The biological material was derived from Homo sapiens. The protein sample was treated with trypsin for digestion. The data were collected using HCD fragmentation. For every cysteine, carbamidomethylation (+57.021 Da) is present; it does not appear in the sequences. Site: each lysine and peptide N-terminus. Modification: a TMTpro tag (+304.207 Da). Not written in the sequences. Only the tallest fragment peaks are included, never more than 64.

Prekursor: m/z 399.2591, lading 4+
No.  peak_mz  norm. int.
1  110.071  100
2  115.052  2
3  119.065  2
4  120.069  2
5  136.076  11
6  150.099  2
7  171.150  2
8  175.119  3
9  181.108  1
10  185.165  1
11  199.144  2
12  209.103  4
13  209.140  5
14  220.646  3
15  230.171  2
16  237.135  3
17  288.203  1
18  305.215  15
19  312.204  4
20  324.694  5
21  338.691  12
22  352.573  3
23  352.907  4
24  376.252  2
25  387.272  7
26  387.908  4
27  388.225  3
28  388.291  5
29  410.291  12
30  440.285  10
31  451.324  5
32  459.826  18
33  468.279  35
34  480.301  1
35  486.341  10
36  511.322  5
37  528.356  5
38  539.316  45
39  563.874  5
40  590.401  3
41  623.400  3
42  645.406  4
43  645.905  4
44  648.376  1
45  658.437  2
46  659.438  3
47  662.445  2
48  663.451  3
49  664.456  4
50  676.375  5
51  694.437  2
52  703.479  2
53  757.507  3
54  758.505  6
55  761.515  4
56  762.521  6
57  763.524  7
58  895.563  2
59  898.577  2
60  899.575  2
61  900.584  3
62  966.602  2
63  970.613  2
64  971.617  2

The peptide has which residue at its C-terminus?
Lysine (K)

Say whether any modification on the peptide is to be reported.
The answer is no.

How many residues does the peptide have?
Residue count: 8.

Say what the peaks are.
y(1) +K 451.324
y(4)++ +VLR 410.291
y(5)++ +V 459.826
y(6)++ +H 528.356
y(6)+++ 352.573
y(7)++ +A 563.874
y(7)+++ 376.252
b(1) +Y 468.279
b(2) +A 539.316
b(3) +H 676.375
b(3)++ 338.691
b(4)++ +V 388.225
y(2)-NH3 590.401
y(3)-NH3 703.479
a(1) 440.285
a(2) 511.322
a(3) 648.376
int. VV-CO 171.150
int. AH-CO 181.108
int. VV 199.144
int. AH 209.103
int. HV-CO 209.140
int. HV 237.135
Imm-H 110.071
Imm-Y 136.076
whole tag 305.215

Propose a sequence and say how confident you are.
YAHVVLRK
Posterior probability: 95%
Other possibilities: none found

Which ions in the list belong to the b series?
b1, b2, b3 and b4.